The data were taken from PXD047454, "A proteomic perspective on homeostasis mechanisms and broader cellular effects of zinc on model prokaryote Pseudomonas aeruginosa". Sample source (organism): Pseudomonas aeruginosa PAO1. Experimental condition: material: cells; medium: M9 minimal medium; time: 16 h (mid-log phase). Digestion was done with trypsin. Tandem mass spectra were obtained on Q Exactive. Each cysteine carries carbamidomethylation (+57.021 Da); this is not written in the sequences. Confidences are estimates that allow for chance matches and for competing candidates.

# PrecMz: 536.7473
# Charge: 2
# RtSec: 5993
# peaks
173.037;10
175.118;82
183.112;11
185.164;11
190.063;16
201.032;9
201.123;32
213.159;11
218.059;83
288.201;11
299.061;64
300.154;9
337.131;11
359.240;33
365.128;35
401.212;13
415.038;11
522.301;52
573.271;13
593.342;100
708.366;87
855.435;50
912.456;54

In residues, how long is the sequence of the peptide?
It has 9 residues.

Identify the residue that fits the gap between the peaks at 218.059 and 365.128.
The spacing comes out at 147.069. That corresponds to phenylalanine (F), residue mass 147.068.

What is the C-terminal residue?
R (arginine).

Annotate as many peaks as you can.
{"y1": 175.118, "a2": 190.063, "b2": 218.059, "y2": 288.201, "a3": 337.131, "y3": 359.240, "b3": 365.128, "y4": 522.301, "y5": 593.342, "y6": 708.366, "y7": 855.435, "y8": 912.456}

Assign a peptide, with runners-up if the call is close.
CGFDAYAIR
Chance of being right: 99%

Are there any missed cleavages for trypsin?
No.

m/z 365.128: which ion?
m/z 365.128 corresponds to b3, i.e. the first 3 residues (CGF), charge 1+.